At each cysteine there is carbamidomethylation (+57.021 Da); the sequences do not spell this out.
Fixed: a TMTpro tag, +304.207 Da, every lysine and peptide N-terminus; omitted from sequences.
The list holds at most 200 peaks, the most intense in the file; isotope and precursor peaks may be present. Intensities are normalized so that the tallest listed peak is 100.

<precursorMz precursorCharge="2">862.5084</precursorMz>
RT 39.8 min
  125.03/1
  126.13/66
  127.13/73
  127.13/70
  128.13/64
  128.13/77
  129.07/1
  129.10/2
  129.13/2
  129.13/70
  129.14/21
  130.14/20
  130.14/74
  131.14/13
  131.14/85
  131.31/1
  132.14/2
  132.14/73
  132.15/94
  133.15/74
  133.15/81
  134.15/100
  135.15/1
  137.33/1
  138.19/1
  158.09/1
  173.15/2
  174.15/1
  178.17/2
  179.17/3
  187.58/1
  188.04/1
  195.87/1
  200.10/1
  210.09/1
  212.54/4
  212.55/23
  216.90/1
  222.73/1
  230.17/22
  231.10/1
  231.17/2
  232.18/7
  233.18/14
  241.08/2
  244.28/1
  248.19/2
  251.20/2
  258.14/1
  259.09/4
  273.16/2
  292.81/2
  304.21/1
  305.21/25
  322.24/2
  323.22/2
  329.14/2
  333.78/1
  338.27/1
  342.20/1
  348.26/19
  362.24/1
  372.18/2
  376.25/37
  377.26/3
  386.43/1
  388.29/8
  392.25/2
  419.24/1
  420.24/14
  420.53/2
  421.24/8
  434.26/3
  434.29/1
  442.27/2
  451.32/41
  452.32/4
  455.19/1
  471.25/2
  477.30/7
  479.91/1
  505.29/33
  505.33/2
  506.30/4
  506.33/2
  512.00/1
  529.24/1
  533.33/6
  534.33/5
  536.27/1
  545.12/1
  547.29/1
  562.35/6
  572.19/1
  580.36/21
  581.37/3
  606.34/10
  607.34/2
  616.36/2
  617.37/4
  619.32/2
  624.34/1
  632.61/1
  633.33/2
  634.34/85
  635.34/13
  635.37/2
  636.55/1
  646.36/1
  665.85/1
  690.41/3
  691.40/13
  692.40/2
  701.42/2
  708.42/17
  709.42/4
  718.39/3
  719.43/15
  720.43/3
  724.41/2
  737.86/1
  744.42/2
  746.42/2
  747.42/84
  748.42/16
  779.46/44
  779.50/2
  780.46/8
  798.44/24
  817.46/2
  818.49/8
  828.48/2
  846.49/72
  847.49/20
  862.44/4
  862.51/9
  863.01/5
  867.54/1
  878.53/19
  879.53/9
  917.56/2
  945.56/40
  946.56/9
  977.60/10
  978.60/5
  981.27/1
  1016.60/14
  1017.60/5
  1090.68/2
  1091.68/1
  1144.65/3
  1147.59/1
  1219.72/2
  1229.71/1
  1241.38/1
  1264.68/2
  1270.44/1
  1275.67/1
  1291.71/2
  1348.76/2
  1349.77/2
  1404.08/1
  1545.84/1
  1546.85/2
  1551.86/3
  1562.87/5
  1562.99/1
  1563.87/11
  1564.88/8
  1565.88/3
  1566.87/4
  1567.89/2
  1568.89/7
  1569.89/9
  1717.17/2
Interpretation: AEEIVVAQEK
Reliability: 0.99
Competing matches: none in contention
Modifications: only the fixed ones | Molecular formula: C64[13C]14H132N14[15N]4O24 | Monoisotopic mass: 1723.0013 Da | Bond coverage: 9 of 9 | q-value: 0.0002 | Measured neutral mass: 1723.002 Da
Interpreted peaks:
126.13,reporter
127.13,reporter
127.13,reporter
128.13,reporter
128.13,reporter
129.13,reporter
129.13,reporter
129.14,reporter
130.14,reporter
130.14,reporter
131.14,reporter
131.14,reporter
132.14,reporter
132.14,reporter
132.15,reporter
133.15,reporter
133.15,reporter
134.15,reporter
135.15,reporter
200.10,int(AQ)
231.10,int(EE-CO)
241.08,int(EE-H2O)
259.09,int(EE)
305.21,whole tag
329.14,int(AQE)
342.20,int(EIV)
348.26,a1
372.18,int(EEI)
376.25,b1
377.26,b1 isotope
434.29,y1-NH3
451.32,y1
452.32,y1 isotope
471.25,int(EEIV)
477.30,a2
505.29,b2
506.30,b2 isotope
562.35,y2-H2O
580.36,y2
581.37,y2 isotope
606.34,a3
607.34,a3 isotope
634.34,b3
635.34,b3 isotope
690.41,y3-H2O
691.40,y3-NH3
692.40,y3-NH3 isotope
708.42,y3
709.42,y3 isotope
719.43,a4
720.43,a4 isotope
747.42,b4
748.42,b4 isotope
779.46,y4
780.46,y4 isotope
818.49,a5
828.48,b5-H2O
846.49,b5
847.49,b5 isotope
862.51,prec^2+
863.01,prec^2+ isotope
878.53,y5
879.53,y5 isotope
917.56,a6
945.56,b6
946.56,b6 isotope
977.60,y6
978.60,y6 isotope
1016.60,b7
1017.60,b7 isotope
1090.68,y7
1091.68,y7 isotope
1144.65,b8
1219.72,y8
1348.76,y9
1349.77,y9 isotope

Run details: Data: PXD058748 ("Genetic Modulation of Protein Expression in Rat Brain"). In terms of species, the sample is from Rattus norvegicus. Conditions of this sample: material: whole brain. Protein digestion was performed with trypsin. Instrument = Orbitrap Fusion; fragmentation = HCD.